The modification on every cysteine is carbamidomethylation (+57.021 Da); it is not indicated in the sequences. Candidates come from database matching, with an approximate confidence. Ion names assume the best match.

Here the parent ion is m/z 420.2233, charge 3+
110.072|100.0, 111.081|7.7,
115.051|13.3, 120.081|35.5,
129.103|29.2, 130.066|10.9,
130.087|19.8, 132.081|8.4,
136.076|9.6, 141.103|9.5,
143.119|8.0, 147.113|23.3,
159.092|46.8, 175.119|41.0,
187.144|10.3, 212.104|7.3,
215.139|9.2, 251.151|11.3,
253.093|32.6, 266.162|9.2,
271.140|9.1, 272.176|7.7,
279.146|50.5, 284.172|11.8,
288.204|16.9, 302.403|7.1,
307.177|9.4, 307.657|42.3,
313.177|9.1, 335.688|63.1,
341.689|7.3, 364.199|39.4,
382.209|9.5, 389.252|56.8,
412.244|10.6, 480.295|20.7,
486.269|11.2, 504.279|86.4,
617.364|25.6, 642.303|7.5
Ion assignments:
175.12,y1 +R
288.20,y2 +L
389.25,y3 +T
504.28,y4 +D
617.36,y5 +L
253.09,b2 +HD
642.30,b4 +K[GG]F
486.27,y4-H2O
187.14,int. TL-CO
215.14,int. TL
110.07,immonium H
120.08,immonium F
Call: HDK[GG]FLDTLR, secure
Modified residues: a diglycine remnant of ubiquitin on K3
Monoisotopic mass: 1257.6466 Da
Error: +1.2 ppm
Cleavages seen: 6 of 8
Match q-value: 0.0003
Organism: Homo sapiens
Order taken from the database: H1-D2, K3-F4

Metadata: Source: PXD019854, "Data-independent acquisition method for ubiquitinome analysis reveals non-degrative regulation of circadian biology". Sample from Homo sapiens. Sample details: strain: U2OS; material: cells; treatment: MG132 (proteasome inhibitor); dose: 10 µM; time: 4 h; medium: DMEM with 10% fetal bovine serum; extract: diGly (K-ε-GG) antibody enrichment; fraction: pool P2. The peptides result from digestion with trypsin. MS instrument: Q Exactive | fragmentation: HCD.